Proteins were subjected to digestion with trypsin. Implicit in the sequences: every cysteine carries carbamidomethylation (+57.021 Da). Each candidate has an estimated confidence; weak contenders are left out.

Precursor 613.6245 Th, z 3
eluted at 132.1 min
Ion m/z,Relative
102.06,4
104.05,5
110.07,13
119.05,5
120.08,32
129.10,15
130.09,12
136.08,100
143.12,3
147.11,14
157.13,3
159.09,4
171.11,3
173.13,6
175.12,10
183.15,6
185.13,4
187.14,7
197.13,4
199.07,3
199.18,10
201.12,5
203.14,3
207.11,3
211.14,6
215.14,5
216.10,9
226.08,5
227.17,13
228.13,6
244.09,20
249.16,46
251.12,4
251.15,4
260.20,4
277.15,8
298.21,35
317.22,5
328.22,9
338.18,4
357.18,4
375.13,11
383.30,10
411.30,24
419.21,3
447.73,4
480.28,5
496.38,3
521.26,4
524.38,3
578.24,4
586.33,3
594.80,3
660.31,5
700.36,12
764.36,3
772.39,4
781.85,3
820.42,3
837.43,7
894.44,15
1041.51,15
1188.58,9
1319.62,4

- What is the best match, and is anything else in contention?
  YLNEMFFGHGYYGIK
Match confidence: confident, 99%

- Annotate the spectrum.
  136.08: imm. Y, 249.16: a2, 120.08: imm. F, 244.09: internal-NE, 129.10: y1-H2O, 894.44: y8, 1041.51: y9, 147.11: y1, 110.07: imm. H, 700.36: y6, 130.09: y1-NH3, 375.13: internal-NEM, 1188.58: y10, 216.10: internal-NE-CO, 277.15: b2, 837.43: y7, 228.13: internal-LN, 660.31: y11(2+), 480.28: y4, 226.08: internal-NE-H2O, 104.05: imm. M, 317.22: y3, 521.26: y9(2+), 102.06: imm. E, 1319.62: y11, 357.18: internal-LNE, 260.20: y2, 447.73: y8(2+), 781.85: y13(2+), 594.80: y10(2+), 143.12: internal-GI-CO, 171.11: internal-GI, 419.21: y7(2+)

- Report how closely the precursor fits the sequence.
  The deviation from the calculated m/z of 613.6239 is +1.0 ppm.